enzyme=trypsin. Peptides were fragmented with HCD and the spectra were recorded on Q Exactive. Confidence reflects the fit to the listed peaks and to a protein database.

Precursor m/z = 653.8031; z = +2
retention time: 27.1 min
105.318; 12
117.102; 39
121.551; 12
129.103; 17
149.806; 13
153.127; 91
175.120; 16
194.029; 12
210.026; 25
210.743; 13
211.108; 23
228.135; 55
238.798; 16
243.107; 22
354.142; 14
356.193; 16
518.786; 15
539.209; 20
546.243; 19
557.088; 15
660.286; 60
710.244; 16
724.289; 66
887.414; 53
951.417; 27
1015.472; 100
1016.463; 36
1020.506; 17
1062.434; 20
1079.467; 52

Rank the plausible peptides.
VQQNINAC[Carbamidomethyl]GM[Oxidation]R, 0.99

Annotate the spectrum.
175.120 y1, 211.108 b2-NH3, 228.135 b2, 356.193 b3, 539.209 y4, 546.243 y5-CH4SO, 660.286 y6-CH4SO, 724.289 y6, 887.414 y8-CH4SO, 951.417 y8, 1015.472 y9-CH4SO, 1079.467 y9